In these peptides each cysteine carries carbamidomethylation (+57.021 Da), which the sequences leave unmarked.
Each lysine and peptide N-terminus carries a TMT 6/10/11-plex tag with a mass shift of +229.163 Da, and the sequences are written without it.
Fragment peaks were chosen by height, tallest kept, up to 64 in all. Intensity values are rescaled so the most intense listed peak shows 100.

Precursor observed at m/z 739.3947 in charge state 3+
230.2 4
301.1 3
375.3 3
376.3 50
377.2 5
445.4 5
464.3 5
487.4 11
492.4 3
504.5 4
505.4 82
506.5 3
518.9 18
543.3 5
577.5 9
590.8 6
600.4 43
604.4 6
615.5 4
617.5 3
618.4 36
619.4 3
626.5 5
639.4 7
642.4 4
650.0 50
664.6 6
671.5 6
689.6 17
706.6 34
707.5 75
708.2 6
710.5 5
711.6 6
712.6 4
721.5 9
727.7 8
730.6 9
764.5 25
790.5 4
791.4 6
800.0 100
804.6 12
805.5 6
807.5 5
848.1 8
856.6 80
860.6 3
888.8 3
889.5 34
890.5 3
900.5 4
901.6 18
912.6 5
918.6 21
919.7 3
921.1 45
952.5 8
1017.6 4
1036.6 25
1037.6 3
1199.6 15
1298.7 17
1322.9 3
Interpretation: M[+15.9949]QVEGVFYVNDALEK
Conf.: almost certain
PTMs: oxidation on M1 | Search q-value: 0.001 | Protein: RNA-splicing ligase RtcB homolog (RTCB, Q9Y3I0) | Location: 30-44 | Species: Homo sapiens | Measured neutral mass: 2215.162 Da | Termini: one end was not made by the enzyme | Residues the ladder does not order: M1-V3, E4-G5
Annotated peaks: 800.0 [b(12)²⁺], 505.4 [y(2)], 856.6 [y(13)²⁺ or b(13)²⁺], 650.0 [b(9)²⁺], 376.3 [y(1)], 600.4 [b(8)²⁺], 618.4 [y(3)], 889.5 [b(6)], 1036.6 [b(7)], 764.5 [b(11)²⁺], 918.6 [y(6)], 518.9 [b(7)²⁺], 901.6 [y(6)-NH3], 689.6 [y(4)], 1298.7 [b(9)], 1199.6 [b(8)], 804.6 [y(5)], 487.4 [y(2)-H2O or b(2)-H2O], 604.4 [b(3)], 590.8 [y(8)²⁺], 671.5 [y(4)-H2O], 805.5 [y(5) iso1], 664.6 [y(9)²⁺], 790.5 [b(5)], 1017.6 [y(7)], 900.5 [y(6)-H2O], 919.7 [y(6) iso1], 890.5 [b(6) iso1], 506.5 [y(2) iso1], 1037.6 [b(7) iso1], 619.4 [y(3) iso1]

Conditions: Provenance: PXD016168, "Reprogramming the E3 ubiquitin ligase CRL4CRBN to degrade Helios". In terms of species, the sample is from Homo sapiens. Experimental condition: run type: fraction series; strain: Jurkat; material: cells; health: T-cell acute lymphoblastic leukemia cell line; time: 4 hours; tmt channels: vehicle (DMSO) x3, ALV1 1 µM, ALV2 1 µM; fraction: 12. The protease here was trypsin. Peptides were fragmented with CID and the spectra were recorded on Orbitrap Fusion Lumos. Fragments were measured at unit resolution, so match them within 0.5 m/z.